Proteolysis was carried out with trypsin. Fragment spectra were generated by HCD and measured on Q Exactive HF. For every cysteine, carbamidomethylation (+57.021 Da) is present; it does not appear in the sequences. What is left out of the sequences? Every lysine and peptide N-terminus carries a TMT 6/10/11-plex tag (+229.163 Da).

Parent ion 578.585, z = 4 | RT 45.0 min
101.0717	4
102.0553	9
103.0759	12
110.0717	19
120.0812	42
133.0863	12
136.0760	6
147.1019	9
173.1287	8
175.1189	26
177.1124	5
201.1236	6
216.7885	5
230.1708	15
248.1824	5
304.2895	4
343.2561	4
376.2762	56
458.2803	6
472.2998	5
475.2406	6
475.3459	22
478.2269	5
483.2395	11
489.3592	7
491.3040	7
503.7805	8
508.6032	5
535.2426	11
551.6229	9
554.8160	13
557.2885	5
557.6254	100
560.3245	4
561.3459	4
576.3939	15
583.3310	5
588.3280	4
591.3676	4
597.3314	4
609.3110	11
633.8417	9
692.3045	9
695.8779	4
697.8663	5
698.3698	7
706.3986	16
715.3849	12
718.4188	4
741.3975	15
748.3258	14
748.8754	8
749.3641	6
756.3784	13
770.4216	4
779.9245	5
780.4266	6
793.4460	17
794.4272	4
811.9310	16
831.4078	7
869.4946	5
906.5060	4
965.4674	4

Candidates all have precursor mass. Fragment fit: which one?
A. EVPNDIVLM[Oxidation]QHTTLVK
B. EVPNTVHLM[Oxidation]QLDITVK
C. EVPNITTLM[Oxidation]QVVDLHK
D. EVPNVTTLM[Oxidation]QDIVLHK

EVPNTVHLM[Oxidation]QLDITVK, listed as B. b and y ions matched: 4 for A, 11 for B, 2 for C and 3 for D.

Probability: 0.99
Ion assignments:
| m/z | ion |
|---|---|
| 376.2762 | y1 |
| 475.3459 | y2 |
| 110.0717 | Imm-H |
| 811.9310 | b12^2+ |
| 576.3939 | y3 |
| 230.1708 | cleaved tag |
| 102.0553 | Imm-E |
| 633.8417 | b9^2+ |
| 503.7805 | b7^2+ |
| 698.3698 | b10^2+ iso1 |
| 458.2803 | b2 |
| 869.4946 | b6 |
| 697.8663 | b10^2+ |
| 101.0717 | Imm-Q |
| 588.3280 | y8-NH3^2+ |
| 770.4216 | b5 |
| 560.3245 | b8^2+ |